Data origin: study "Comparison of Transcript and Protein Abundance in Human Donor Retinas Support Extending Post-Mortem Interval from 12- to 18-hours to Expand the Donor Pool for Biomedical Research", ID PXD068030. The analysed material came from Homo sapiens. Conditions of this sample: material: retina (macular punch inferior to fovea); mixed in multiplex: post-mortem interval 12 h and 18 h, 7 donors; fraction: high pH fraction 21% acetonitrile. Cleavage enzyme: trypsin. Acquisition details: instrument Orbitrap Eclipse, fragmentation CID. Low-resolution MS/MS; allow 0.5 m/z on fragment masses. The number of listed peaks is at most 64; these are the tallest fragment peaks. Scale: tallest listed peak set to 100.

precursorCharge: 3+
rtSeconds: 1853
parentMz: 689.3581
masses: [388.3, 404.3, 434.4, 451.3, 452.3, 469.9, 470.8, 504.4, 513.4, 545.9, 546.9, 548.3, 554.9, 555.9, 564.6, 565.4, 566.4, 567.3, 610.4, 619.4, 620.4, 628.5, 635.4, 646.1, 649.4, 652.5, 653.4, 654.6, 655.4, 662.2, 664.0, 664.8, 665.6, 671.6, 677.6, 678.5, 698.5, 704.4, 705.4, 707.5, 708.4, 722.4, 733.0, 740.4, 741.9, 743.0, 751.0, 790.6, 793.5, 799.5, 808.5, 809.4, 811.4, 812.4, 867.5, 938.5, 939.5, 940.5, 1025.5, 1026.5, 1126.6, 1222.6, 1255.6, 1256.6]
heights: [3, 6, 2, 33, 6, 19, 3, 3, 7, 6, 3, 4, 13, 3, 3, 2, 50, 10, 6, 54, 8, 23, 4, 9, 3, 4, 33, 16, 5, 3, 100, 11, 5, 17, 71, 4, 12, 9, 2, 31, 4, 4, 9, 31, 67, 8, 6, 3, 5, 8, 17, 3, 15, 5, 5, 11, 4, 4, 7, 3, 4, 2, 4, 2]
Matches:
1) [TMTpro]-VTM[Oxidation]SQASTEASSDK[TMTpro] [0.99]
Mods: a TMTpro tag on the N-terminus, oxidation on M3 and a TMTpro tag on K14
Monoisotopic mass: 2065.0494 Da
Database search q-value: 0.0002
Organism: Homo sapiens
Precursor neutral mass: 2065.052 Da
Residues whose order the peaks leave open: T2-M3, S4-Q5
Assignments: b1 at 404.3 | y1 at 451.3 | y1+i at 452.3 | b6^2 at 469.9 | y2-18 at 548.3 | b8-18^2 at 554.9 | y2 at 566.4 | y2+i at 567.3 | b9-18^2 at 619.4 | b9^2 at 628.5 | b3 at 652.5 | y3 at 653.4 | b10^2 at 664.0 | b11-18^2 at 698.5 | b11^2 at 707.5 | y4-18 at 722.4 | y4 at 740.4 | b12-18^2 at 741.9 | b12^2 at 751.0 | y5-18 at 793.5 | b13-18^2 at 799.5 | b13^2 at 808.5 | y5 at 811.4 | y5+i at 812.4 | b5 at 867.5 | b6 at 938.5 | b6+i at 939.5 | b7 at 1025.5 | b7+i at 1026.5 | b8 at 1126.6 | b9 at 1255.6 | b9+i at 1256.6